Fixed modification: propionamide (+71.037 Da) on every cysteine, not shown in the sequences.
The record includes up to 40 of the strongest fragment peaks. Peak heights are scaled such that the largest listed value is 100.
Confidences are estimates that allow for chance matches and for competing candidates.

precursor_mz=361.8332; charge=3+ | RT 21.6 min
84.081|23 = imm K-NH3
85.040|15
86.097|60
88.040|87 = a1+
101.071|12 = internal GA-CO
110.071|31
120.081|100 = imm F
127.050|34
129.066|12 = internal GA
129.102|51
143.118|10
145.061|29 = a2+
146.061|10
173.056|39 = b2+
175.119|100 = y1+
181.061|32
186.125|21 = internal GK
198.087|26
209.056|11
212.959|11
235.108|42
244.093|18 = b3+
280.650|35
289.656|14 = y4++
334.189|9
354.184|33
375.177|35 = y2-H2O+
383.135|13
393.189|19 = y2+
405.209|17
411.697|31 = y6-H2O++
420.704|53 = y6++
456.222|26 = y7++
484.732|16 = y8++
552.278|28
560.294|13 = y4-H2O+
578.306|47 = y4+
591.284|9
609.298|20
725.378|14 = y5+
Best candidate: DGADFGKW[+31.9898]R
Certainty: good
Other possibilities: -
Modified residues: dioxidation on W8
Protein: Fructose-bisphosphate aldolase B (ALDOB, Q3T0S5)
Position in protein: 141-149
Observed mass: 1082.478 Da
Residues whose order the peaks leave open: G6-K7

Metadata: The specimen is from Bos taurus. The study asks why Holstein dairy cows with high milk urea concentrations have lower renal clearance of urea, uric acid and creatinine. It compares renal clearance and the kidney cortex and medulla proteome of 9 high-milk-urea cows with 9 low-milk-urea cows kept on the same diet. Recorded for this sample: strain: German Holstein; material: kidney cortex and medulla; medium: total mixed ration, 15% crude protein. Proteins were proteolysed with trypsin. Instrument for these spectra: Q Exactive HF.